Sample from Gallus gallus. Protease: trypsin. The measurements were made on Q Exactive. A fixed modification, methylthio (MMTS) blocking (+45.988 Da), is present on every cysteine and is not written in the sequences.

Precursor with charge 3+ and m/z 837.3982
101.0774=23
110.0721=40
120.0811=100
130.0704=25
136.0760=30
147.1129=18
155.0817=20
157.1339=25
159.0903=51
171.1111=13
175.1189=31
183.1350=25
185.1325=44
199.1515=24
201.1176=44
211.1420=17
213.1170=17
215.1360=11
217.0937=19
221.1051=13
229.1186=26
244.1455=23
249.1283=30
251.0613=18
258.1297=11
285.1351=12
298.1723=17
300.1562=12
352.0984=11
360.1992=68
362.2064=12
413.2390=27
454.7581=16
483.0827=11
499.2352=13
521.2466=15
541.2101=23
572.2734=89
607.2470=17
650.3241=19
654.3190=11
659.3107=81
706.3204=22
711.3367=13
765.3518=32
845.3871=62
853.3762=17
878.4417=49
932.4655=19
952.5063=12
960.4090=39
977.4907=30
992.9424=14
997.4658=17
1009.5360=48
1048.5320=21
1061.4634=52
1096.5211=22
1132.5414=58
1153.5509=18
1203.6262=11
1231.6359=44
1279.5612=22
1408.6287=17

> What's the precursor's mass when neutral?
Mass (neutral) 2509.173 Da, computed as (m/z − 1.00728) × 3.

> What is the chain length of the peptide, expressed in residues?
Residue count: 23.

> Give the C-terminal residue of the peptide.
R, arginine.

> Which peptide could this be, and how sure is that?
LAIDLPGHADEVFATDWSPDGQR (prob. 90%)

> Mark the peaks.
| m/z | ion |
|---|---|
| 110.07 | imm. H |
| 120.08 | imm. F |
| 155.08 | int(PG) |
| 157.13 | a2 |
| 159.09 | imm. W |
| 175.12 | y1 |
| 211.14 | int(LP) |
| 229.12 | int(ID) |
| 300.16 | int(AID) |
| 360.20 | y3 |
| 413.24 | b4 |
| 572.27 | y5 |
| 607.25 | int(PGHADE) |
| 659.31 | y6 |
| 845.39 | y7 |
| 960.41 | y8 |
| 992.94 | y18 2+ |
| 1061.46 | y9 |
| 1231.64 | b12 |
| 1279.56 | y11 |

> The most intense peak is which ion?
What appears at m/z 120.0811 is imm. F, namely the immonium ion of phenylalanine.

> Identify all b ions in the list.
b4 and b12.

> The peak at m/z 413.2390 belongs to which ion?
The peak at m/z 413.2390 is b4: the first 4 residues (LAID), charge 1+.

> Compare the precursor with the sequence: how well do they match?
The theoretical m/z is 837.4031, which gives an error of -5.8 ppm.